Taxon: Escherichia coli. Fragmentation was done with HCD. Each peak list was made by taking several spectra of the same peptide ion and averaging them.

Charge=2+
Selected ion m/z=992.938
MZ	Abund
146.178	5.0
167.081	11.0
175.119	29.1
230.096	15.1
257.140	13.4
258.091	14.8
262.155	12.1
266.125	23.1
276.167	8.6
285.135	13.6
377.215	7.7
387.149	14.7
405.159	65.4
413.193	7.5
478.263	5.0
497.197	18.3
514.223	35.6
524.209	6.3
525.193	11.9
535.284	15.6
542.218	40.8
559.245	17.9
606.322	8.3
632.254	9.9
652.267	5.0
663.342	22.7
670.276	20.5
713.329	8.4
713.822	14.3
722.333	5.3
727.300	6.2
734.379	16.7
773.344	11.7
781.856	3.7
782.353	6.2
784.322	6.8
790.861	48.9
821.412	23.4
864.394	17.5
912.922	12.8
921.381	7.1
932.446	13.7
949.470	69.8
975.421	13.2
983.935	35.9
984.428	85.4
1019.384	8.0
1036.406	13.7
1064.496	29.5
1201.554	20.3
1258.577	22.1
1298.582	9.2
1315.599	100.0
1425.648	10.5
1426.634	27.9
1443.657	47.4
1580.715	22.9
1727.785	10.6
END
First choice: C[Carbamidomethyl]PFHQGGHDQSAGAGTTTR (firm, 99%)
Modified residues: carbamidomethylation on C1 | Formula: C80H121N29O29S | Theoretical neutral mass: 1983.8606 Da | Matched intensity: 91% | Source protein: Catalase-peroxidase (katG, P13029) | Position in protein: 16-34 | Taxon: Escherichia coli | Stretches of unproven order: none
Peak labels:
175.119,y1
230.096,a2
257.140,internal-FH-28
258.091,b2
266.125,internal-HQ
276.167,y2
285.135,internal-FH
377.215,y3
387.149,b3-18
405.159,b3
413.193,internal-FHQ
478.263,y4
514.223,a4
524.209,b4-18
535.284,y5
542.218,b4
606.322,y6
652.267,b5-18
663.342,y7
670.276,b5
713.329,y15-18^2
713.822,y15-17^2
722.333,y15^2
727.300,b6
734.379,y8
781.856,y16-18^2
782.353,y16-17^2
784.322,b7
790.861,y16^2
821.412,y9
864.394,y17^2
912.922,y18^2
921.381,b8
932.446,y10-17
949.470,y10
983.935,precursor-18^2
984.428,precursor-17^2
1019.384,b9-17
1036.406,b9
1064.496,y11
1201.554,y12
1258.577,y13
1298.582,y14-17
1315.599,y14
1425.648,y15-18
1426.634,y15-17
1443.657,y15
1580.715,y16
1727.785,y17